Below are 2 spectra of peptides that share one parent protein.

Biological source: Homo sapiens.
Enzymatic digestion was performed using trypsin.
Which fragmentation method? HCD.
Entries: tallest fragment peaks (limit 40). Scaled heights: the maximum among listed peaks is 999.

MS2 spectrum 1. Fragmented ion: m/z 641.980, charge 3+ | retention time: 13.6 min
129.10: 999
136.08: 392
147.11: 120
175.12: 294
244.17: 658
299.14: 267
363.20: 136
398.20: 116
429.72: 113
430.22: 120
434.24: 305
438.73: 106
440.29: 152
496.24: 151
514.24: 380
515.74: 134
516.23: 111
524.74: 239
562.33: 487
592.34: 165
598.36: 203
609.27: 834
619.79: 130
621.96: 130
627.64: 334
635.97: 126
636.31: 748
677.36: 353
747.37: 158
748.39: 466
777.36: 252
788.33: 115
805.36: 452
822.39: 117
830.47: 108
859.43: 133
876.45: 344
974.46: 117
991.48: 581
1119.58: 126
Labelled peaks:
175.12 y1
363.20 y3
434.24 y4
562.33 y5
677.36 y6
748.39 y7
876.45 y8
438.73 y8^2
991.48 y9
496.24 y9^2
1119.58 y10
514.24 b4
805.36 b6
524.74 b8^2
859.43 y8-NH3
429.72 y8-H2O^2
430.22 y8-NH3^2
974.46 y9-NH3
788.33 b6-NH3
515.74 b8-H2O^2
516.23 b8-NH3^2
777.36 a6
635.97 p-H2O^3
636.31 p-NH3^3
136.08 immonium Y
Ranking:
1. (+43.01)-RNAEQYKDQADKASTR | high, 99%

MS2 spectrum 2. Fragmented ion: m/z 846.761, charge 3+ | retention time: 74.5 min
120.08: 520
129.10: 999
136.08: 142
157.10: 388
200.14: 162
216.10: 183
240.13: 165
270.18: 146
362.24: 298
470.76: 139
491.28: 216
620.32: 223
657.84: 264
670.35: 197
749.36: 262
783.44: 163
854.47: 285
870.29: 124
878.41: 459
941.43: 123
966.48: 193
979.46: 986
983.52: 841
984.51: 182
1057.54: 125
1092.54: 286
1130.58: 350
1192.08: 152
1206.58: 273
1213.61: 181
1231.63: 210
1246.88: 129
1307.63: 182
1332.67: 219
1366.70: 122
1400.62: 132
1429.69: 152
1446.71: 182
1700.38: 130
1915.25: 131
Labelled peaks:
362.24 y3
491.28 y4
620.32 y5
749.36 y6
878.41 y7
979.46 y8
1092.54 y9
1206.58 y10
1307.63 y11
157.10 b1
270.18 b2
670.35 b5
783.44 b6
854.47 b7
983.52 b8
1130.58 b9
1231.63 b10
1332.67 b11
1446.71 b12
966.48 b8-NH3
1213.61 b10-H2O
657.84 b11-H2O^2
1429.69 b12-NH3
129.10 a1
216.10 int(TN)
120.08 immonium F
Ranking:
1. (+43.01)-LLEDRIAEFTTNLTEEEEKSK | high, 99%

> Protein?
Myosin-9 (MYH9, P35579).